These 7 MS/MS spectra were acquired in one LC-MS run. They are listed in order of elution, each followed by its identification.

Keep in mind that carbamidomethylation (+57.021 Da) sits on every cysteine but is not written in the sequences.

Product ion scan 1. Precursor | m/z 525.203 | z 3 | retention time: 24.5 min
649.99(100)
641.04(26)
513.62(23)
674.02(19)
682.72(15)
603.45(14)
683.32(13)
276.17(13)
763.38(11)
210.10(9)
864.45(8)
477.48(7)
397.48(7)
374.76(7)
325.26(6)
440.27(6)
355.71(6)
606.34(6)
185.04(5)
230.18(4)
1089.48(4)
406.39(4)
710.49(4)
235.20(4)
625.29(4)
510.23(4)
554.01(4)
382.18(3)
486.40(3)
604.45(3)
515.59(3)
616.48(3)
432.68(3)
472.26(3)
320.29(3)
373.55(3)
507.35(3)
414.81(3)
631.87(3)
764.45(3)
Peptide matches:
- CDPHEATCYDDGK[+6.0201] (secure)
Assigned peaks:
649.99(100) <y11(2+)>
641.04(26) <y11-H2O(2+)>
513.62(23) <none>
674.02(19) <b11-H2O(2+)>
682.72(15) <b11(2+)>
603.45(14) <y5>
683.32(13) <none>
276.17(13) <b2>
763.38(11) <y6>
210.10(9) <y2>
864.45(8) <y7>
477.48(7) <none>
397.48(7) <none>
374.76(7) <none>
325.26(6) <y3>
440.27(6) <y4>
355.71(6) <b6(2+)>
606.34(6) <none>
185.04(5) <none>
230.18(4) <none>
1089.48(4) <none>
406.39(4) <b7(2+)>
710.49(4) <none>
235.20(4) <none>
625.29(4) <b10(2+)>
510.23(4) <b4>
554.01(4) <none>
382.18(3) <y6(2+)>
486.40(3) <b8(2+)>
604.45(3) <y5 iso1>
515.59(3) <none>
616.48(3) <b10-H2O(2+)>
432.68(3) <y7(2+)>
472.26(3) <none>
320.29(3) <b5(2+)>
373.55(3) <none>
507.35(3) <none>
414.81(3) <none>
631.87(3) <none>
764.45(3) <y6 iso1>

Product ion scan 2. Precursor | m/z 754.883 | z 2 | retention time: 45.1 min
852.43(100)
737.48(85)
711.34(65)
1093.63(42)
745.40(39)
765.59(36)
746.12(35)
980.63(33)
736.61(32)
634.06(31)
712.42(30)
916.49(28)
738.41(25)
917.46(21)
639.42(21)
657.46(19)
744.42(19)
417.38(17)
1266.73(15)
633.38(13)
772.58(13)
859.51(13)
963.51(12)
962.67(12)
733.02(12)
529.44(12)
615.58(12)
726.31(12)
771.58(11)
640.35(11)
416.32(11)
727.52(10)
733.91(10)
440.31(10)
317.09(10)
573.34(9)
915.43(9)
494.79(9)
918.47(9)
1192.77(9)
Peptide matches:
- NSDVLQSPLDSTAR[+6.0201] (probable)
Assigned peaks:
852.43(100) <y8>
737.48(85) <none>
711.34(65) <none>
1093.63(42) <y10>
745.40(39) <precursor-H2O(2+)>
765.59(36) <y7>
746.12(35) <none>
980.63(33) <y9>
736.61(32) <none>
634.06(31) <none>
712.42(30) <none>
916.49(28) <none>
738.41(25) <none>
917.46(21) <none>
639.42(21) <b6-H2O>
657.46(19) <b6>
744.42(19) <b7>
417.38(17) <none>
1266.73(15) <none>
633.38(13) <none>
772.58(13) <none>
859.51(13) <none>
963.51(12) <y9-NH3>
962.67(12) <y9-H2O>
733.02(12) <none>
529.44(12) <b5>
615.58(12) <none>
726.31(12) <b7-H2O>
771.58(11) <none>
640.35(11) <none>
416.32(11) <b4>
727.52(10) <none>
733.91(10) <none>
440.31(10) <y4>
317.09(10) <b3>
573.34(9) <none>
915.43(9) <none>
494.79(9) <none>
918.47(9) <none>
1192.77(9) <y11>

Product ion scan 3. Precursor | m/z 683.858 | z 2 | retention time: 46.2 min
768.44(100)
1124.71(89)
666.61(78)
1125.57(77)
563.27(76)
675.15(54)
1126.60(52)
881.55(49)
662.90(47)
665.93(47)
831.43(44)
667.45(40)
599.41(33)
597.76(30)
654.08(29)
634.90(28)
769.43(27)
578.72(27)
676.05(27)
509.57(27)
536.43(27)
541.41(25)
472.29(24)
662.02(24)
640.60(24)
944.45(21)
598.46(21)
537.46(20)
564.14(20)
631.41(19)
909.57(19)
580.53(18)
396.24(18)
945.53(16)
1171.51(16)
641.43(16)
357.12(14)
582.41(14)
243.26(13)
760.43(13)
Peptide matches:
- LENELSTALQDK[+6.0201] (secure)
Assigned peaks:
768.44(100) <y7>
1124.71(89) <y10>
666.61(78) <none>
1125.57(77) <y10 iso1>
563.27(76) <none>
675.15(54) <precursor-H2O(2+)>
1126.60(52) <none>
881.55(49) <y8>
662.90(47) <none>
665.93(47) <none>
831.43(44) <none>
667.45(40) <none>
599.41(33) <b5>
597.76(30) <none>
654.08(29) <none>
634.90(28) <none>
769.43(27) <none>
578.72(27) <none>
676.05(27) <none>
509.57(27) <y4>
536.43(27) <none>
541.41(25) <none>
472.29(24) <none>
662.02(24) <none>
640.60(24) <none>
944.45(21) <none>
598.46(21) <none>
537.46(20) <none>
564.14(20) <none>
631.41(19) <none>
909.57(19) <none>
580.53(18) <y5>
396.24(18) <y3>
945.53(16) <none>
1171.51(16) <none>
641.43(16) <none>
357.12(14) <b3>
582.41(14) <b5-NH3>
243.26(13) <b2>
760.43(13) <none>

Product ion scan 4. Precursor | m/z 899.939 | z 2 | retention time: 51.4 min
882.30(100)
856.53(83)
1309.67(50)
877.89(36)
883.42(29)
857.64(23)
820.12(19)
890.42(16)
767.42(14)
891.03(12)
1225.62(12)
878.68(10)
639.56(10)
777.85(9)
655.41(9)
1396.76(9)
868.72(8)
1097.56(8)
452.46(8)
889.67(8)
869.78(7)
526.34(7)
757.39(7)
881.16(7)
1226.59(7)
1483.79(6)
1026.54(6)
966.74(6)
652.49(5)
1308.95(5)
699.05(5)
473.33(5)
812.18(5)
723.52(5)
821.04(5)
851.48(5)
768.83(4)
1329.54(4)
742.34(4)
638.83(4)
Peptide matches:
- IMASSPDMDQATVSALR[+6.0201] (secure)
Assigned peaks:
882.30(100) <none>
856.53(83) <none>
1309.67(50) <y12>
877.89(36) <none>
883.42(29) <none>
857.64(23) <none>
820.12(19) <none>
890.42(16) <none>
767.42(14) <none>
891.03(12) <precursor-H2O(2+)>
1225.62(12) <none>
878.68(10) <none>
639.56(10) <none>
777.85(9) <y15(2+)>
655.41(9) <y12(2+)>
1396.76(9) <y13>
868.72(8) <none>
1097.56(8) <y10>
452.46(8) <y4>
889.67(8) <none>
869.78(7) <none>
526.34(7) <none>
757.39(7) <none>
881.16(7) <none>
1226.59(7) <none>
1483.79(6) <y14>
1026.54(6) <none>
966.74(6) <y9>
652.49(5) <y6>
1308.95(5) <none>
699.05(5) <y13(2+)>
473.33(5) <b5-NH3>
812.18(5) <none>
723.52(5) <y7>
821.04(5) <none>
851.48(5) <y8>
768.83(4) <none>
1329.54(4) <b13-H2O>
742.34(4) <y14(2+)>
638.83(4) <none>

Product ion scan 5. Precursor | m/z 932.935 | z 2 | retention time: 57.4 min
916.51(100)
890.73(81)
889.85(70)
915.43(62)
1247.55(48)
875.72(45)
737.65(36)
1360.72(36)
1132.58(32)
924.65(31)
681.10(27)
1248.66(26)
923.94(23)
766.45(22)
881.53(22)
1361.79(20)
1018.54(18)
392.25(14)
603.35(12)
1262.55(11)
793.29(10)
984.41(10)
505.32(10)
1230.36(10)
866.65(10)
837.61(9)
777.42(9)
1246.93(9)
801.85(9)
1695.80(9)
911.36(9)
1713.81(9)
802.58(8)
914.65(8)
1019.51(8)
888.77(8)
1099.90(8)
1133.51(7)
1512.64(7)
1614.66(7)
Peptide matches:
- DFEIIDNHDYSYTVK[+6.0201] (secure)
Assigned peaks:
916.51(100) <none>
890.73(81) <none>
889.85(70) <none>
915.43(62) <none>
1247.55(48) <y10>
875.72(45) <y14(2+)>
737.65(36) <y12(2+)>
1360.72(36) <y11>
1132.58(32) <y9>
924.65(31) <none>
681.10(27) <y11(2+)>
1248.66(26) <y10 iso1>
923.94(23) <precursor-H2O(2+)>
766.45(22) <y6>
881.53(22) <y7>
1361.79(20) <y11 iso1>
1018.54(18) <y8>
392.25(14) <b3>
603.35(12) <y5>
1262.55(11) <b10>
793.29(10) <none>
984.41(10) <b8>
505.32(10) <b4>
1230.36(10) <none>
866.65(10) <y14-H2O(2+)>
837.61(9) <none>
777.42(9) <none>
1246.93(9) <none>
801.85(9) <y13(2+)>
1695.80(9) <b14-NH3>
911.36(9) <none>
1713.81(9) <none>
802.58(8) <none>
914.65(8) <none>
1019.51(8) <y8 iso1>
888.77(8) <none>
1099.90(8) <none>
1133.51(7) <y9 iso1>
1512.64(7) <b12>
1614.66(7) <none>

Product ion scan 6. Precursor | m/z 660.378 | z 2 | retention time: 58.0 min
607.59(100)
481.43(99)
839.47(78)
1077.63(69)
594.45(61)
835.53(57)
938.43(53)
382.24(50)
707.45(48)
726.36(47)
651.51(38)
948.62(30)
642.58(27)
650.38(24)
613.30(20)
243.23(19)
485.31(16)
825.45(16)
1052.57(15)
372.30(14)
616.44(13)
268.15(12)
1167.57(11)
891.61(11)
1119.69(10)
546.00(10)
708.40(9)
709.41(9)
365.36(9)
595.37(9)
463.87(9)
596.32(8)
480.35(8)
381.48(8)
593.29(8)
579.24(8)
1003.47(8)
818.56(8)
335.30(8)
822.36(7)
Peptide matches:
- IEELQLIVNDK[+6.0201] (secure)
Assigned peaks:
607.59(100) <none>
481.43(99) <y4>
839.47(78) <b7>
1077.63(69) <y9>
594.45(61) <y5>
835.53(57) <y7>
938.43(53) <b8>
382.24(50) <y3>
707.45(48) <y6>
726.36(47) <b6>
651.51(38) <precursor-H2O(2+)>
948.62(30) <y8>
642.58(27) <none>
650.38(24) <none>
613.30(20) <b5>
243.23(19) <b2>
485.31(16) <b4>
825.45(16) <none>
1052.57(15) <b9>
372.30(14) <b3>
616.44(13) <none>
268.15(12) <y2>
1167.57(11) <b10>
891.61(11) <none>
1119.69(10) <none>
546.00(10) <none>
708.40(9) <none>
709.41(9) <none>
365.36(9) <none>
595.37(9) <y5 iso1>
463.87(9) <none>
596.32(8) <none>
480.35(8) <none>
381.48(8) <none>
593.29(8) <none>
579.24(8) <none>
1003.47(8) <none>
818.56(8) <y7-NH3>
335.30(8) <none>
822.36(7) <b7-NH3>

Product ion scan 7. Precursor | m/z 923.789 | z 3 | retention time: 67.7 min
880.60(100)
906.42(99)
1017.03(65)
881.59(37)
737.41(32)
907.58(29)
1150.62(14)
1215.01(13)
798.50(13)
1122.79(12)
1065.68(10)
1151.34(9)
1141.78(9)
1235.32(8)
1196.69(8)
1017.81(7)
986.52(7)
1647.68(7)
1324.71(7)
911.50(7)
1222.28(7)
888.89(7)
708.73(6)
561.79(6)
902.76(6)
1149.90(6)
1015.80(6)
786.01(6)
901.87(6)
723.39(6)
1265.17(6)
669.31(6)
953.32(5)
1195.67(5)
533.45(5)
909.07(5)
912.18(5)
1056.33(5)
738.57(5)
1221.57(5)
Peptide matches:
- LQVEPAVDTSGVQCYGPGIEGQGVFR[+6.0201] (probable)
Assigned peaks:
880.60(100) <none>
906.42(99) <none>
1017.03(65) <y19(2+)>
881.59(37) <none>
737.41(32) <b7>
907.58(29) <none>
1150.62(14) <y22(2+)>
1215.01(13) <y23(2+)>
798.50(13) <y7>
1122.79(12) <y11>
1065.68(10) <y10>
1151.34(9) <none>
1141.78(9) <y22-H2O(2+)>
1235.32(8) <none>
1196.69(8) <b12>
1017.81(7) <none>
986.52(7) <b19(2+)>
1647.68(7) <b15>
1324.71(7) <b13>
911.50(7) <y8>
1222.28(7) <none>
888.89(7) <none>
708.73(6) <none>
561.79(6) <y11(2+)>
902.76(6) <none>
1149.90(6) <none>
1015.80(6) <none>
786.01(6) <none>
901.87(6) <none>
723.39(6) <y13(2+)>
1265.17(6) <none>
669.31(6) <y6>
953.32(5) <none>
1195.67(5) <none>
533.45(5) <y10(2+)>
909.07(5) <y17(2+)>
912.18(5) <none>
1056.33(5) <none>
738.57(5) <b7 iso1>
1221.57(5) <b24(2+)>

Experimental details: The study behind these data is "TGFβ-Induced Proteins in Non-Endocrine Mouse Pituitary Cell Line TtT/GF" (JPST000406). The sample was prepared from Mus musculus. Experimental condition: strain: TtT/GF; material: cultured cells; silac mix: vehicle (light) and TGFβ (heavy); fraction: fraction 2. Peptides were generated by digestion with trypsin. Run on LTQ Orbitrap. Fragment masses are of low resolution, good to about 0.5 m/z.